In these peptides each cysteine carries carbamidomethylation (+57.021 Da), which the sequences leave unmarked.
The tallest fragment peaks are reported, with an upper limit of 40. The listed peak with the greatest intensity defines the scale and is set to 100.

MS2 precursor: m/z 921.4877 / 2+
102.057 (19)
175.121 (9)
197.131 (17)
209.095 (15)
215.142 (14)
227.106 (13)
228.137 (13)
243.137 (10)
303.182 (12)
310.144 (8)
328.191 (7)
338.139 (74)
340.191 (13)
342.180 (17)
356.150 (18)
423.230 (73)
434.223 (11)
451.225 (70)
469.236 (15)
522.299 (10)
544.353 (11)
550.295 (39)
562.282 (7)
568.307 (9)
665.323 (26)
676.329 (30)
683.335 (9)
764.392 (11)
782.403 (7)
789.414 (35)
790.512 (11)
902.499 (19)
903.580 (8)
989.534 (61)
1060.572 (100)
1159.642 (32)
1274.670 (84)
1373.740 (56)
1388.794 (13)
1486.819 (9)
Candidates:
1. EPEIVDVASLLNQMGAR (very strong)
Mods: none
Elemental formula: C78H132N22O27S
Calculated monoisotopic mass: 1840.9353 Da
Precursor mass error: +13.9 ppm
Bond coverage: 14 of 16
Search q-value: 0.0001
Protein: UDP-N-acetylglucosamine 1-carboxyvinyltransferase (murAB, A0A1D2LBL5)
Location: 191-207
Species: Brochothrix thermosphacta
Observed mass: 1840.961 Da
Residues whose order the peaks leave open: E1-P2, G15-A16
Assignments:
102.057 (19) (a1)
175.121 (9) (y1)
197.131 (17) (none)
209.095 (15) (b2-H2O)
215.142 (14) (int EI-CO)
227.106 (13) (b2)
228.137 (13) (none)
243.137 (10) (int EI)
303.182 (12) (y3)
310.144 (8) (none)
328.191 (7) (int IVD)
338.139 (74) (b3-H2O)
340.191 (13) (int PEI)
342.180 (17) (none)
356.150 (18) (b3)
423.230 (73) (none)
434.223 (11) (y4)
451.225 (70) (b4-H2O)
469.236 (15) (b4)
522.299 (10) (none)
544.353 (11) (none)
550.295 (39) (b5-H2O)
562.282 (7) (y5)
568.307 (9) (b5)
665.323 (26) (b6-H2O)
676.329 (30) (y6)
683.335 (9) (b6)
764.392 (11) (b7-H2O)
782.403 (7) (b7)
789.414 (35) (y7)
790.512 (11) (none)
902.499 (19) (y8)
903.580 (8) (none)
989.534 (61) (y9)
1060.572 (100) (y10)
1159.642 (32) (y11)
1274.670 (84) (y12)
1373.740 (56) (y13)
1388.794 (13) (none)
1486.819 (9) (y14)
Another precursor seems to contribute: INNIEENLIFVGQVLK (2+, m/z 922.04): b2 at 228.137, b3 at 342.180, y5 at 544.353, y8 at 903.580, y12 at 1388.794

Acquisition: Recorded for this sample: material: bacterial cells; medium: meat simulation medium; time: exponential growth phase. The peptides result from digestion with trypsin. Fragmentation was carried out by HCD, with Q Exactive HF-X as the instrument.